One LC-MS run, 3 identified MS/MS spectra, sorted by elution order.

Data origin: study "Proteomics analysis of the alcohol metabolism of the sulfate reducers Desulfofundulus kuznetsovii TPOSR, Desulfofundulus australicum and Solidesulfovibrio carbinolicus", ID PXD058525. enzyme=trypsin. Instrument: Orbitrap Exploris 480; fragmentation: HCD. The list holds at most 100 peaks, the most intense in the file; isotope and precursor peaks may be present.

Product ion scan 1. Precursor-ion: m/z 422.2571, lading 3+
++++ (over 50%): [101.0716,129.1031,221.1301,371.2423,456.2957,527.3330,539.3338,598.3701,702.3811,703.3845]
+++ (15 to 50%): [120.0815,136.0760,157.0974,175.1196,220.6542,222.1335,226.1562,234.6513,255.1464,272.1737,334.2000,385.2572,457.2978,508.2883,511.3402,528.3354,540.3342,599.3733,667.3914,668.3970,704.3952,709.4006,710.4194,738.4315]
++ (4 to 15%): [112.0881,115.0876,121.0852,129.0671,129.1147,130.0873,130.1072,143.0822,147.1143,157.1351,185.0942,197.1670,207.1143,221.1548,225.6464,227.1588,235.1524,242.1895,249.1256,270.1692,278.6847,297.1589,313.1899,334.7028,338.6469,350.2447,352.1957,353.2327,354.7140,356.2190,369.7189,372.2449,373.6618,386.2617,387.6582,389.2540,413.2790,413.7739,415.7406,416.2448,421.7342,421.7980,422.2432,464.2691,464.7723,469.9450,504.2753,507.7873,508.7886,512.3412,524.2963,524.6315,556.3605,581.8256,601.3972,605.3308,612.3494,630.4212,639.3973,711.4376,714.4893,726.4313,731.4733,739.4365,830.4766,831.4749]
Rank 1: RLTPAQAAALPR
Confidence in the match: firm, 99%
PTMs: none
Error: +6.6 ppm
Protein match: N-(5'-phosphoribosyl)anthranilate isomerase (trpF, A0A4P6HP00)
Fragment annotation: 539.33 is b(5)+, 598.37 is y(6)+, 527.33 is y(5)+, 456.30 is y(4)+, 371.24 is b(3)+, 101.07 is imm Q, 667.39 is b(6)+, 385.26 is y(3)+, 234.65 is b(4)++, 540.33 is b(5)+ M+1, 272.17 is y(2)+, 709.40 is y(7)-NH3+, 255.15 is y(2)-NH3+, 599.37 is y(6)+ M+1, 511.34 is a(5)+, 334.20 is b(6)++, 738.43 is b(7)+, 175.12 is y(1)+, 528.34 is y(5)+ M+1, 668.40 is b(6)+ M+1, 457.30 is y(4)+ M+1, 270.17 is b(5)++, 115.09 is AA-CO internal, 726.43 is y(7)+, 225.65 is b(4)-H2O++, 369.72 is b(7)++, 297.16 is PAQ internal, 639.40 is a(6)+, 143.08 is AA internal, 372.24 is b(3)+ M+1, 334.70 is b(6)++ M+1, 739.44 is b(7)+ M+1, 353.23 is b(3)-H2O+, 512.34 is a(5)+ M+1, 386.26 is y(3)+ M+1, 235.15 is b(4)++ M+1, 129.11 is a(1)+, 112.09 is imm R-NH3
Apparently also in the isolation window: TFSPKPTDITR [z=3] - 249.13 is b(2)+, 389.25 is y(3)+, 605.33 is y(5)+, 702.38 is y(6)+, 830.48 is y(7)+

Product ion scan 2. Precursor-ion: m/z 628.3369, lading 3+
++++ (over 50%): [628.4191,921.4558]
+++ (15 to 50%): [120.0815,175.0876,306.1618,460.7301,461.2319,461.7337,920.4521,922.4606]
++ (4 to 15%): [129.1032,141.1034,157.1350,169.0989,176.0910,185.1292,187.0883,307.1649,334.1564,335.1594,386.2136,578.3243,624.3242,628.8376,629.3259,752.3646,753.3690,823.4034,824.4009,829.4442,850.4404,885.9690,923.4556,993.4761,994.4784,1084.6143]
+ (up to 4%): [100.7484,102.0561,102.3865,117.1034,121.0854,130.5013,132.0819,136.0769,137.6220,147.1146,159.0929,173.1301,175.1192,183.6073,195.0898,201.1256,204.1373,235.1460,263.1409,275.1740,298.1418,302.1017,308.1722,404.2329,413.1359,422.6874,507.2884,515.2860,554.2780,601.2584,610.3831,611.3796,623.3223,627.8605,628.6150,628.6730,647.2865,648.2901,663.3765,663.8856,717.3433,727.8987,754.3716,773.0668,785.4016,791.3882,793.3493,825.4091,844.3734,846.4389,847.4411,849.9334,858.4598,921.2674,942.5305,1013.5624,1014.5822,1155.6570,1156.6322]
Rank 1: LAEDEGLAAALADKPAEAK
Confidence in the match: good, 90%
PTMs: none
Error: +10.9 ppm
Protein match: Uncharacterized protein (C3Y92_02970, A0A4P6HH09)
Fragment annotation: 129.10 is y(1)-H2O+, 185.13 is b(2)+, 157.14 is a(2)+, 1084.61 is y(11)+, 850.44 is y(17)++ M+1, 829.44 is y(8)+, 578.32 is y(12)++, 727.90 is y(15)++, 942.53 is y(9)+, 1155.66 is y(12)+, 102.06 is imm E, 1013.56 is y(10)+, 663.38 is y(14)++, 849.93 is y(17)++, 515.29 is y(5)+, 507.29 is y(10)++, 201.13 is y(2)-NH3+, 785.40 is y(16)++, 147.11 is y(1)+
Apparently also in the isolation window: FWPAEGYQAGK [z=2] - 204.14 is y(2)+, 275.17 is y(3)+, 334.16 is b(2)+, 752.36 is y(7)+, 823.40 is y(8)+, 920.45 is y(9)+

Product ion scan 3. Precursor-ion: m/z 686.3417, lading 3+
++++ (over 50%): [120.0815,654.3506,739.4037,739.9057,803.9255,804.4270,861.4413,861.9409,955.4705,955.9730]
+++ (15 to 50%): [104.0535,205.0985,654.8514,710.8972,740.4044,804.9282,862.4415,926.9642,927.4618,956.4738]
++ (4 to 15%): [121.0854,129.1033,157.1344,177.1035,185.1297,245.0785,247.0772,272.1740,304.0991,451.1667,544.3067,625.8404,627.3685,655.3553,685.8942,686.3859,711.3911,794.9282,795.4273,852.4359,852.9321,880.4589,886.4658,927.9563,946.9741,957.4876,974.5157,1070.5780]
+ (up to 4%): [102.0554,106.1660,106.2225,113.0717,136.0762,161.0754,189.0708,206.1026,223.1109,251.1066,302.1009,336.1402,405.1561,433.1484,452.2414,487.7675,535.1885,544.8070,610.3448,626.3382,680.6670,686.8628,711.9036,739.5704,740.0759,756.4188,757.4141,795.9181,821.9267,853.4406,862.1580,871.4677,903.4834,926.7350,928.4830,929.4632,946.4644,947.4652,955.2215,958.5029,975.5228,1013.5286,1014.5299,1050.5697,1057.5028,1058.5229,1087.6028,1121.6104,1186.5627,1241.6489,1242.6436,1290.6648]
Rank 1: FGMDEGLGYIAFEAQRPR
Confidence in the match: firm, 99%
PTMs: none
Error: +9.5 ppm
Protein match: ATP-dependent zinc metalloprotease FtsH (ftsH, A0A4P6HJ08)
Fragment annotation: 120.08 is imm F, 861.44 is y(15)++, 861.94 is y(15)++ M+1, 739.40 is y(13)++, 955.97 is y(17)++ M+1, 955.47 is y(17)++, 803.93 is y(14)++, 739.91 is y(13)++ M+1, 654.35 is y(11)++, 804.43 is y(14)++ M+1, 927.46 is y(16)++ M+1, 926.96 is y(16)++, 104.05 is imm M, 654.85 is y(11)++ M+1, 956.47 is y(17)++ M+2, 862.44 is y(15)++ M+2, 205.10 is b(2)+, 740.40 is y(13)++ M+2, 804.93 is y(14)++ M+2, 710.90 is y(12)++, 177.10 is a(2)+, 794.93 is y(14)-H2O++, 157.13 is IA-CO internal, 451.17 is b(4)+, 927.96 is y(16)++ M+2, 185.13 is IA internal, 544.31 is y(9)++, 625.84 is y(10)++, 795.43 is y(14)-H2O++ M+1, 655.36 is y(11)++ M+2, 245.08 is DE internal, 247.08 is MD internal, 272.17 is y(2)+, 852.93 is y(15)-H2O++ M+1, 627.37 is y(5)+, 304.10 is GMD internal, 852.44 is y(15)-H2O++, 121.09 is imm F M+1, 886.47 is y(7)-NH3+, 946.97 is y(17)-H2O++ M+1, 1070.58 is y(9)-NH3+, 974.52 is y(8)+, 544.81 is y(9)++ M+1, 626.34 is y(10)++ M+1, 610.34 is y(5)-NH3+, 102.06 is imm E, 336.14 is b(3)+, 161.08 is GM-CO internal, 853.44 is y(15)-H2O++ M+2, 903.48 is y(7)+, 487.77 is y(8)++, 756.42 is y(6)+, 206.10 is b(2)+ M+1, 1087.60 is y(9)+, 946.46 is y(17)-H2O++, 975.52 is y(8)+ M+1, 680.67 is parent-NH3+++, 1290.66 is y(11)-NH3+, 302.10 is DEG internal, 136.08 is imm Y, 189.07 is GM internal, 452.24 is y(7)++